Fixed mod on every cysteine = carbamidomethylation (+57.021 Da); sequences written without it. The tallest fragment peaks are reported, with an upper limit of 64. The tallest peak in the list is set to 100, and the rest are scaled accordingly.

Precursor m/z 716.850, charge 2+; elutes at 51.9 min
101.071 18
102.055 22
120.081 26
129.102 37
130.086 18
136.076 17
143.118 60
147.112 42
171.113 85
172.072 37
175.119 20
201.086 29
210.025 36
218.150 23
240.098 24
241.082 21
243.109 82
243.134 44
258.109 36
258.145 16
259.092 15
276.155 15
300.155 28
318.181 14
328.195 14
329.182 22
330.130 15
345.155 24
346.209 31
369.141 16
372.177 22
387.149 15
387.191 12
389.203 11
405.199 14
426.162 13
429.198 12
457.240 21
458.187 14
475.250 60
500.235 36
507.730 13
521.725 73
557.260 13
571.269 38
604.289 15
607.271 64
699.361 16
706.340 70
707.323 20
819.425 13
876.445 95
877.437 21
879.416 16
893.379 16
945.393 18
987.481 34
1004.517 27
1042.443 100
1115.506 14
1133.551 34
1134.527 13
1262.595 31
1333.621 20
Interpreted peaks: 147.112 [y1] | 276.155 [y2] | 405.199 [y3] | 607.271 [y4] | 706.340 [y5] | 819.425 [y6] | 876.445 [y7] | 1133.551 [y9] | 1262.595 [y10] | 1333.621 [y11] | 171.113 [b2] | 300.155 [b3] | 429.198 [b4] | 557.260 [b5] | 129.102 [y1-H2O] | 130.086 [y1-NH3] | 258.145 [y2-H2O] | 387.191 [y3-H2O] | 987.481 [y8-NH3] | 143.118 [a2] | 330.130 [internal AEE] | 369.141 [internal EEQ-H2O] | 387.149 [internal EEQ] | 458.187 [internal AEEQ] | 101.071 [imm. Q] | 102.055 [imm. E]
Proposed peptides:
- VAEEQGIVW(ox)EEK: probable
Formula: C63H97N15O23
Observed mass: 1431.685 Da
Order not fixed by the main ion series: none

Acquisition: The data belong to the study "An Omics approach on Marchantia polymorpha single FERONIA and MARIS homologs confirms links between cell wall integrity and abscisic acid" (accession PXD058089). The biological material was derived from Marchantia polymorpha. Proteins were cut into peptides with trypsin. Recorded with HCD fragmentation (instrument: Q Exactive Plus).